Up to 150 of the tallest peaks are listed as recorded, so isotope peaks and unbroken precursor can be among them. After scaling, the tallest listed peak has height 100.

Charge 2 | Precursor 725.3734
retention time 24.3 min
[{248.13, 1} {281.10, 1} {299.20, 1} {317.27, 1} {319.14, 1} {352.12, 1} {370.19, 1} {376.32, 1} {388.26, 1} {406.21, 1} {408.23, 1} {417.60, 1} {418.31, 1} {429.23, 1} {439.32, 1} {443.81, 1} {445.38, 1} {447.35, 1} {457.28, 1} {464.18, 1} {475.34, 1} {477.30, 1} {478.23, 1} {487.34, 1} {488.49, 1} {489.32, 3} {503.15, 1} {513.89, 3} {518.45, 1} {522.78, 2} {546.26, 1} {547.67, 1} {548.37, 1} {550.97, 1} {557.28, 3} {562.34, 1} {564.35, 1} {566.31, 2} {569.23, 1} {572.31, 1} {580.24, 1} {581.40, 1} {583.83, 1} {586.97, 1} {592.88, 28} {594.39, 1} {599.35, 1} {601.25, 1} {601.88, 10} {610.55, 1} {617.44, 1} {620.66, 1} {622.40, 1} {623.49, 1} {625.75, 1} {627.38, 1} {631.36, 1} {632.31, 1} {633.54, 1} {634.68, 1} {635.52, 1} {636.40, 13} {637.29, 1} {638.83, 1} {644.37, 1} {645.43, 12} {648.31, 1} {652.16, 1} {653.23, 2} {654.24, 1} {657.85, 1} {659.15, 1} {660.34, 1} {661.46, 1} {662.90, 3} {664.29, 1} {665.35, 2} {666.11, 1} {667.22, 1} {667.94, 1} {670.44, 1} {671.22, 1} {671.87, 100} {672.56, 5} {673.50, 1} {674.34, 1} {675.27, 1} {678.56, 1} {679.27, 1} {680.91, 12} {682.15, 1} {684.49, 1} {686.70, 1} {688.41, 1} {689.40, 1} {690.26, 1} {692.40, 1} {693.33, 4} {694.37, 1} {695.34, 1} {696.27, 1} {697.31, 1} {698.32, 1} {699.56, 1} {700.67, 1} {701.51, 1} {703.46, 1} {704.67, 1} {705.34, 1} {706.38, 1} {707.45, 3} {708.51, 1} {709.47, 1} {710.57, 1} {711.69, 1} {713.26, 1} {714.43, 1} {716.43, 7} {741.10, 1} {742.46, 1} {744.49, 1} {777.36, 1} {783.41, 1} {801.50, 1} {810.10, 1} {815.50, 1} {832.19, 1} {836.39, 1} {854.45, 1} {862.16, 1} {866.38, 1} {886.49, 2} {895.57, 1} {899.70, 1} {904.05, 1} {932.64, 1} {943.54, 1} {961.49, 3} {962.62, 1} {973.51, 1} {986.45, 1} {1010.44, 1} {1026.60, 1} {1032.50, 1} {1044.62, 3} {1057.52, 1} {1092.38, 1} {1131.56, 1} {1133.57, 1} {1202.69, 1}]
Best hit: [TMT6plex]-STAPSAAASASASAA (90%)
Modified residues: a TMT 6/10/11-plex tag on the N-terminus
Calculated mass: 1448.7310 Da
Precursor error: +0.9 ppm
Explained intensity: 9%
Backbone bonds with an ion: 3 of 14
From protein: Transcription intermediary factor 1-beta (TRIM28, Q13263)
Organism: Homo sapiens
Precursor neutral mass: 1448.732 Da
Peptide ends: one end was not made by the enzyme
Order taken from the database: S1-A3, P4-A8, S9-A10, S11-A15
Labelled peaks:
489.32 → b3
645.43 → a5
886.49 → b8
961.49 → y12
962.62 → y12 isotope
1044.62 → b10

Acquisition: Taxonomy: Homo sapiens. Conditions of this sample: run type: fraction series; strain: Jurkat; material: cells; health: T-cell acute lymphoblastic leukemia cell line; time: 4 hours; tmt channels: vehicle (DMSO) x3, ALV1 1 µM, ALV2 1 µM; fraction: 24. Protease for the digest: trypsin. Data were collected with CID fragmentation on Orbitrap Fusion Lumos. Fragment m/z values are accurate only to about 0.5.